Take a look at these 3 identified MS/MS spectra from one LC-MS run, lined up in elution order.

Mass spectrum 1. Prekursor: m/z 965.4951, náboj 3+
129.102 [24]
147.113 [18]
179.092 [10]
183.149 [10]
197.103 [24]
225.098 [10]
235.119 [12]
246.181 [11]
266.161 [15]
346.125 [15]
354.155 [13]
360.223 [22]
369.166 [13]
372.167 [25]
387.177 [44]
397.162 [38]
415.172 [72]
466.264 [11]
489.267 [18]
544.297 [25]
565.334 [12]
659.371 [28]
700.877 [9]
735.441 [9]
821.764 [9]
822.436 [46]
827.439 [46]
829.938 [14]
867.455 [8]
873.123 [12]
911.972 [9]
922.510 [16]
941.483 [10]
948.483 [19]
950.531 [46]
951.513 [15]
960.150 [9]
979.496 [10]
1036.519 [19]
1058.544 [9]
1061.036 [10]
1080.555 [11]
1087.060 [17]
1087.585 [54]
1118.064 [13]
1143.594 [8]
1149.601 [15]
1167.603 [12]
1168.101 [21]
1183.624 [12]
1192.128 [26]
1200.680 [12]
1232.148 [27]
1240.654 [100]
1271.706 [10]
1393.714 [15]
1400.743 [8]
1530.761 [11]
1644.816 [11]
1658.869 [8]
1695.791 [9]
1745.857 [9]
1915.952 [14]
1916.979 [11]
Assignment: (carb)-FSHPPIGTVGLTEDEAIHKYGIENVK
ID confidence: 99%
Share of listed intensity explained: 74%; Cleavages seen: 21 of 25; From protein: Glutathione reductase, mitochondrial (GSR, P00390)
Fragment ions:
129.102  y1-H2O
147.113  y1
197.103  internal-SH-CO
225.098  internal-SH
235.119  internal-HP
246.181  y2
266.161  internal-HK
346.125  internal-TED
360.223  y3
387.177  a3
397.162  b3-H2O
415.172  b3
466.264  internal-PPIGT
489.267  y4
544.297  y9++
565.334  internal-PPIGTV
659.371  y6
700.877  y12++
822.436  y7
827.439  y23+++
873.123  y24+++
950.531  y8
979.496  b9
1036.519  b10
1058.544  y19++
1087.060  y20++
1087.585  y9
1143.594  y21++
1149.601  b11
1192.128  y22++
1200.680  y10
1232.148  y23-NH3++
1240.654  y23++
1271.706  y11
1400.743  y12
1644.816  y14
1745.857  y15
1915.952  y17

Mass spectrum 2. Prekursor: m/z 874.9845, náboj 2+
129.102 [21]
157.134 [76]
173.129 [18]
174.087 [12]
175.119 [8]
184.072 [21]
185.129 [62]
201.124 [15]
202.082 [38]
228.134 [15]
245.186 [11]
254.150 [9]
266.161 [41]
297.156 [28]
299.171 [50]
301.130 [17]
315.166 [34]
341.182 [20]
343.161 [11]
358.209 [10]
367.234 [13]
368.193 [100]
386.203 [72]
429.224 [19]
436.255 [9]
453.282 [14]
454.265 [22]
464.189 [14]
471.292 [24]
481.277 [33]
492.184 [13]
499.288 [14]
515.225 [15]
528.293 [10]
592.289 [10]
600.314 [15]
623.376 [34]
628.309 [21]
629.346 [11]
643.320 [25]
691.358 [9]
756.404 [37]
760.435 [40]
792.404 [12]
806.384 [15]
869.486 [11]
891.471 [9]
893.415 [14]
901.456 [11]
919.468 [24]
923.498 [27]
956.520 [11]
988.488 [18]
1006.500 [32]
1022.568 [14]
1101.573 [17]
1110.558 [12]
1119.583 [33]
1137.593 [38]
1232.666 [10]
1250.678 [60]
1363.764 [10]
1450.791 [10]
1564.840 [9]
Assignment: ALNSIIDVYHKYSLI
ID confidence: 99%
Share of listed intensity explained: 69%; Cleavages seen: 10 of 14; From protein: Protein S100-A8 (S100A8, P05109)
Fragment ions:
157.134  a2
173.129  internal-SI-CO
174.087  internal-NS-CO
184.072  internal-NS-H2O
185.129  b2
201.124  internal-SI
202.082  internal-NS
228.134  internal-LN
245.186  y2
266.161  internal-HK
297.156  internal-LNS-H2O
299.171  b3
301.130  internal-YH
315.166  internal-LNS
358.209  a4
368.193  b4-H2O
386.203  b4
429.224  internal-YHK
471.292  a5
481.277  b5-H2O
499.288  b5
515.225  internal-DVYH
528.293  internal-VYHK
592.289  internal-YHKY
623.376  y5
760.435  y6
923.498  y7
1022.568  y8
1119.583  y9-H2O
1137.593  y9
1232.666  y10-H2O
1250.678  y10
1363.764  y11
1450.791  y12
1564.840  y13

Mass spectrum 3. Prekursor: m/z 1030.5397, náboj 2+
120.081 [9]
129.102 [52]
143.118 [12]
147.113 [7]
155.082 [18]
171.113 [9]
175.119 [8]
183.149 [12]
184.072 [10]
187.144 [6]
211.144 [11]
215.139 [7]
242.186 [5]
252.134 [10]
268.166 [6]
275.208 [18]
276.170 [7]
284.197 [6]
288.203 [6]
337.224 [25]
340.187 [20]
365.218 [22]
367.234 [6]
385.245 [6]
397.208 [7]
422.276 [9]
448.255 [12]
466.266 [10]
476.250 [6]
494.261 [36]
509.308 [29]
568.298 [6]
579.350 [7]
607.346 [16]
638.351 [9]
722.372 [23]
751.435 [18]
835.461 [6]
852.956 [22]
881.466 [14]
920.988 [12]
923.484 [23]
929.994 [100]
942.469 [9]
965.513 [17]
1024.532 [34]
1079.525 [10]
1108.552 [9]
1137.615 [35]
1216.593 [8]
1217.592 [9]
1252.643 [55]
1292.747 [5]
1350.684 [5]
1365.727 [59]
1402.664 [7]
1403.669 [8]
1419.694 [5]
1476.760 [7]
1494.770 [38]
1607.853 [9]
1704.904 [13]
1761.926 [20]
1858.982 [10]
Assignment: (carb)-SAPGPLELDLTGDLESFKK
ID confidence: 99%
Share of listed intensity explained: 78%; Cleavages seen: 17 of 18; From protein: Rho GDP-dissociation inhibitor 1 (ARHGDIA, P52565)
Fragment ions:
120.081  imm. F
129.102  y1-H2O
147.113  y1
155.082  internal-PG
183.149  internal-PL-CO
184.072  b2-H2O
187.144  internal-LT-CO
211.144  internal-PL
215.139  internal-LT
252.134  internal-PGP
268.166  internal-GPL
275.208  y2
276.170  internal-FK
340.187  internal-PLE
365.218  internal-PGPL
397.208  internal-GPLE
422.276  y3
494.261  internal-PGPLE
509.308  y4
568.298  internal-PLELD
607.346  internal-PGPLEL
638.351  y5
751.435  y6
852.956  y15++
881.466  y16++
920.988  y17-H2O++
923.484  y8
929.994  y17++
965.513  y18++
1024.532  y9
1137.615  y10
1252.643  y11
1365.727  y12
1476.760  y13-H2O
1494.770  y13
1607.853  y14
1704.904  y15
1761.926  y16
1858.982  y17

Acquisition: Species sampled: Homo sapiens. Sample details: clinical group: histologically normal; time: adult; material: natural killer cells; extract: basic reversed-phase peptide fractionation; method: basic reversed-phase fractionation, LTQ Orbitrap Elite; fraction: 04. The fragmentation method was HCD.